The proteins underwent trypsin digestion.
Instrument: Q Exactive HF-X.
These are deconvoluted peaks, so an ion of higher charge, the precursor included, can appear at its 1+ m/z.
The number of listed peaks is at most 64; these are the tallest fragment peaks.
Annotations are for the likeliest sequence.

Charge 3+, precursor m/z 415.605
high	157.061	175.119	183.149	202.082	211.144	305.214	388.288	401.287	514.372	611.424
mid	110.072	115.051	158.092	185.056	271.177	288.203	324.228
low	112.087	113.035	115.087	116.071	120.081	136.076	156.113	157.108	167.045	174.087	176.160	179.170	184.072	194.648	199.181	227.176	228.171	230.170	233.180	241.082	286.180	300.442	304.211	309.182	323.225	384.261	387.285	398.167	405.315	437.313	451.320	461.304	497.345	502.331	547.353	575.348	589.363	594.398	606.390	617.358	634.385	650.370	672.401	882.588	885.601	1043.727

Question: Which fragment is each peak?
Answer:
- y5, 611.424
- whole tag, 305.214
- y3, 401.287
- internal PI-CO, 183.149
- y4, 514.372
- y1, 175.119
- b2, 202.082
- internal PI, 211.144
- b2-NH3, 185.056
- internal PII, 324.228
- y2-NH3, 271.177
- y1-NH3, 158.092
- y2, 288.203
- b3, 634.385
- a2, 174.087
- internal II, 227.176
- internal II-CO, 199.181
- y3-NH3, 384.261
- y5-NH3, 594.398
- a3, 606.390
- y6, 1043.727
- b2-H2O, 184.072
- internal NK[+304.2071], 547.353
- R-NH3 immonium, 112.087
- internal PIIL, 437.313
- y1-H2O, 157.108
- b3-NH3^2, 309.182
- b3-NH3, 617.358
- y4-NH3, 497.345

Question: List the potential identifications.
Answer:
#1 SNK[+304.2071]PIILR	high, 99%

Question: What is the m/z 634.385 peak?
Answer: At m/z 634.385 the ion is b3, which denotes the first 3 residues (SNK), charge 1+.

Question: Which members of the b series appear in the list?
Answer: b2 and b3.

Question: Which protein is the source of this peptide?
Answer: Desmoplakin (DSP, P15924), residues 457 to 464.

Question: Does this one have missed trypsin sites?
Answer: Zero.